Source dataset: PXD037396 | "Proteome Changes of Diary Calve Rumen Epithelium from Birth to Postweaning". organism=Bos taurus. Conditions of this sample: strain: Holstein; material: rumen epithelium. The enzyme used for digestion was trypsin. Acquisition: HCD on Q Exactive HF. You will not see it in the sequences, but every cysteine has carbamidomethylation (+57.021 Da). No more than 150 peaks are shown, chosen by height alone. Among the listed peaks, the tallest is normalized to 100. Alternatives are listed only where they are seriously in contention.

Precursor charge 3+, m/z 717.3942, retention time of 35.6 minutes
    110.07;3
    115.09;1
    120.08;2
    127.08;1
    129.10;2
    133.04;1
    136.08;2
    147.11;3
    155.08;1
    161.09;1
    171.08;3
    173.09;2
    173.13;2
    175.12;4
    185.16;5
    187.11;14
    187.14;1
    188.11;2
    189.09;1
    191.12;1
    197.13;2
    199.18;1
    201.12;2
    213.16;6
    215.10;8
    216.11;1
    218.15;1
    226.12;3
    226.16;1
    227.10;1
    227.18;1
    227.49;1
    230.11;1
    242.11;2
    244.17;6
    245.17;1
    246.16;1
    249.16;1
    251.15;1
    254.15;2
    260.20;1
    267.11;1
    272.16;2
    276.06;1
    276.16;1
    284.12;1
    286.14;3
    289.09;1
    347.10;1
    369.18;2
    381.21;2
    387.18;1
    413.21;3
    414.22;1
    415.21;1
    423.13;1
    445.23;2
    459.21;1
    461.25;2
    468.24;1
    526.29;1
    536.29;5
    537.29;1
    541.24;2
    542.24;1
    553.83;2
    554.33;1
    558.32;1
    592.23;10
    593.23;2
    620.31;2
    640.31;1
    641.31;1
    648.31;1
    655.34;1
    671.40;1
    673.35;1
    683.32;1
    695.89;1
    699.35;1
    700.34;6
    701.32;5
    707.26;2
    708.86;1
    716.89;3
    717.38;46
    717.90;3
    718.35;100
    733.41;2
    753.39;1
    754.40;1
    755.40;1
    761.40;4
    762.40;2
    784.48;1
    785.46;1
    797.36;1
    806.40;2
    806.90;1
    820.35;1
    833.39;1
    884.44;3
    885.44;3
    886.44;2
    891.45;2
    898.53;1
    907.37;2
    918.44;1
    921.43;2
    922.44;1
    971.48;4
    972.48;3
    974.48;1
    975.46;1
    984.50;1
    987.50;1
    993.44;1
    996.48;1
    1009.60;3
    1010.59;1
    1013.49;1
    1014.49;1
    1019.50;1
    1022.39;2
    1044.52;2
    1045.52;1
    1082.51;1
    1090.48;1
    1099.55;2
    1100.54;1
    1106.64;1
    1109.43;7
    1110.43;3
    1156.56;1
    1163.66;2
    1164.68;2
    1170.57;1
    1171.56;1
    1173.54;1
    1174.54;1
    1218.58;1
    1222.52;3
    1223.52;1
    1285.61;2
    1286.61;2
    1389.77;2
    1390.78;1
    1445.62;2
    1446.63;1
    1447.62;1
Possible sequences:
1) GPRPQPQPEGPPQLLLGGSPK [0.99]
Mods: none; Organism: Bos taurus; Order taken from the database: G1-P2, R3-Q5, P6-Q7, P8-E9, P12-Q13, G17-S19
What each peak is:
mz,ion
127.08,a2
129.10,y1-H2O
147.11,y1
155.08,b2
226.16,y2-H2O
244.17,y2
245.17,y2 13C
381.21,b7++
445.23,y5
536.29,b5
537.29,b5 13C
553.83,y11++
554.33,y11++ 13C
558.32,y6
733.41,a7
761.40,b7
762.40,b7 13C
784.48,y8
987.50,b9
1009.60,y10
1044.52,b10
1045.52,b10 13C
1163.66,y12
1389.77,y14
1390.78,y14 13C
Probably co-isolated: DVATVAFCDAQSTQEIHEK/3 at m/z 717.00, with b2 215.10, y2 276.16, b3 286.14, b4 387.18, y3 413.21, y4 526.29, y5 655.34, y7 884.44, y8 971.48, y10 1170.57, y11 1285.61, y12 1445.62